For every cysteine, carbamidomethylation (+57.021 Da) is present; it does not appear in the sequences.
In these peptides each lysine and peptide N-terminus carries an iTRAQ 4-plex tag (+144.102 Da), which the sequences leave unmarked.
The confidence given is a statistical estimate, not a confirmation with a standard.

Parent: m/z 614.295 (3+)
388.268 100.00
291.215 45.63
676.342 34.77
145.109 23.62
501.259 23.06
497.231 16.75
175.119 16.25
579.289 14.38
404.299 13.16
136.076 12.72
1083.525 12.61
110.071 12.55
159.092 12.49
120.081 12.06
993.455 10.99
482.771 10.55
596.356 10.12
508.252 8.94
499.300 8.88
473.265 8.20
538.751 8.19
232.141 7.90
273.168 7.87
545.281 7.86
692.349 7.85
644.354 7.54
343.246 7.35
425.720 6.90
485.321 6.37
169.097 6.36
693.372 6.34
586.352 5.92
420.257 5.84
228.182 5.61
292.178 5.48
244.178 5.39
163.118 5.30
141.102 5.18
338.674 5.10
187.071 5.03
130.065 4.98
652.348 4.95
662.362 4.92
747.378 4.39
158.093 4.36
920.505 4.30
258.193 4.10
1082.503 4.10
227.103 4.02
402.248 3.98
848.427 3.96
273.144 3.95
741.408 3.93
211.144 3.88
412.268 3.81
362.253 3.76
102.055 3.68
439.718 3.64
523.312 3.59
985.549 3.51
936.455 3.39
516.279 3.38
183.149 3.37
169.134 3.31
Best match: RDEFWDTAPAFEGR (prob. 99%)
PTMs: only the fixed ones
Stretches of unproven order: R1-E3, F11-E12
Labelled peaks: {"y1": 175.119, "y2": 232.141, "y4": 508.252, "y5": 579.289, "y6": 676.342, "y6²⁺": 338.674, "y7": 747.378, "y8": 848.427, "b3": 545.281, "b3²⁺": 273.144, "b4": 692.349, "b5²⁺": 439.718, "b6": 993.455, "b6²⁺": 497.231, "y1-NH3": 158.093, "b7-H2O²⁺": 538.751, "imm. E": 102.055, "imm. F": 120.081, "imm. W": 159.092, "tag ion": 145.109}

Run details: Source organism: Mus musculus. Experimental condition: material: sperm; itraq mix: Cmtm4 knockout and wild type. The peptides come from proteins digested with trypsin. Mass spectrometer: Q Exactive.